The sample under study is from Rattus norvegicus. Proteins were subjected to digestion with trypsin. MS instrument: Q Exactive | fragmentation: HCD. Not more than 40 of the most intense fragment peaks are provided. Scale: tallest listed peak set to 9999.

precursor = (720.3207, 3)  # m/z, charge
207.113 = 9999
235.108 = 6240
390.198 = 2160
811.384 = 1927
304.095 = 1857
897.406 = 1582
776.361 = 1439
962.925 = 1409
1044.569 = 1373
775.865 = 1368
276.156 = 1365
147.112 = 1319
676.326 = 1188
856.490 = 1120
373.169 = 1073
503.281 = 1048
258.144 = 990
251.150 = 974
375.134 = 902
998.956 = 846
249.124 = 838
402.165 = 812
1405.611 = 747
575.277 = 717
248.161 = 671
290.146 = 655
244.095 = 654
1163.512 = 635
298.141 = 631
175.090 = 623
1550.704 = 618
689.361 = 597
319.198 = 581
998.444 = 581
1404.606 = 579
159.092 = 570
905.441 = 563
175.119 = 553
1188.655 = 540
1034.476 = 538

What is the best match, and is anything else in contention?
YAMGDAPDYDRSQWLNEK
Confidence in the match: 0.99
Other possibilities: none

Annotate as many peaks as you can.
147.112: y1 | 159.092: Imm-W | 207.113: a2 | 235.108: b2 | 244.095: internal-NE | 258.144: y2-H2O | 276.156: y2 | 304.095: internal-MGD | 373.169: y3-NH3 | 375.134: internal-AMGD | 390.198: y3 | 503.281: y4 | 689.361: y5 | 775.865: y12²⁺ | 776.361: y12²⁺ isotope | 811.384: y13²⁺ | 897.406: y15²⁺ | 962.925: y16²⁺ | 998.444: y17²⁺

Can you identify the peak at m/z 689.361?
The peak at m/z 689.361 is y5: the last 5 residues (WLNEK), charge 1+.